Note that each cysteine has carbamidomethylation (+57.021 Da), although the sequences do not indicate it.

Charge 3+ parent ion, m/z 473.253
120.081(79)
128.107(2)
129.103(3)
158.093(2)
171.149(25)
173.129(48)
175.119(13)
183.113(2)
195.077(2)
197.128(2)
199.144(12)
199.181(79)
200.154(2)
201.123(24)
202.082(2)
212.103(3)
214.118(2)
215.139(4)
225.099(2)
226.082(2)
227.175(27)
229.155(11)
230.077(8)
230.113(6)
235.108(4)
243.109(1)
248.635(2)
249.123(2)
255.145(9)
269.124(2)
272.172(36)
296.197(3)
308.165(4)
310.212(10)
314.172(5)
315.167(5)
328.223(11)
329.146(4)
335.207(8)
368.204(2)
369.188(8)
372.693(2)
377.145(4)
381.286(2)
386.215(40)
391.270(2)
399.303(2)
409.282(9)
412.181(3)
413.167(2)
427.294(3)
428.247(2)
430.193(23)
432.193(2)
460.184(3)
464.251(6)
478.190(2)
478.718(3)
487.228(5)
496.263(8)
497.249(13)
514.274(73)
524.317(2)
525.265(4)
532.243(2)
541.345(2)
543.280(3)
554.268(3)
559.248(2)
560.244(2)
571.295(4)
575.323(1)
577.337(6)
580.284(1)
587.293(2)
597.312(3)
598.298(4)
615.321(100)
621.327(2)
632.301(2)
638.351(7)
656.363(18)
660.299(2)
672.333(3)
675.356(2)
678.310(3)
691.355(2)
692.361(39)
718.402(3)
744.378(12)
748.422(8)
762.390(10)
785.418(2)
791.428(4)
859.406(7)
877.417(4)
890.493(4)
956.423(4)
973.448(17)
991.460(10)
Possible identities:
1) IITVNDFTQNPR: 50%
2) LITVNDFTQNPR: 50%
Fragment annotation under the best match: 615.321 -> y5 | 120.081 -> immonium F | 199.181 -> a2 | 514.274 -> y4 | 173.129 -> int. TV-CO | 386.215 -> y3 | 272.172 -> y2 | 227.175 -> b2 | 201.123 -> int. TV | 430.193 -> int. TVND | 656.363 -> b6 | 973.448 -> y8-H2O | 497.249 -> y4-NH3 | 175.119 -> y1 | 744.378 -> y6-H2O | 328.223 -> b3 | 991.460 -> y8 | 762.390 -> y6 | 310.212 -> b3-H2O | 409.282 -> b4-H2O | 255.145 -> y2-NH3 | 369.188 -> y3-NH3 | 496.263 -> y4-H2O | 230.077 -> int. ND | 638.351 -> b6-H2O | 859.406 -> y7-H2O | 230.113 -> int. TQ | 315.167 -> int. TVN | 487.228 -> y8-H2O++ | 598.298 -> y5-NH3 | 329.146 -> int. VND | 877.417 -> y7 | 215.139 -> int. IT | 377.145 -> int. NDF | 308.165 -> y5++ | 212.103 -> int. NP | 427.294 -> b4 | 597.312 -> y5-H2O | 785.418 -> b7-H2O | 249.123 -> int. FT | 183.113 -> int. TV-H2O | 372.693 -> y6-H2O++ | 158.093 -> y1-NH3 | 202.082 -> int. ND-CO | 368.204 -> y3-H2O | 197.128 -> int. IT-H2O | 214.118 -> int. VN | 587.293 -> y10-H2O++ | 428.247 -> int. ITVN | 243.109 -> int. QN

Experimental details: The sample was prepared from Homo sapiens. The method of fragmentation was HCD.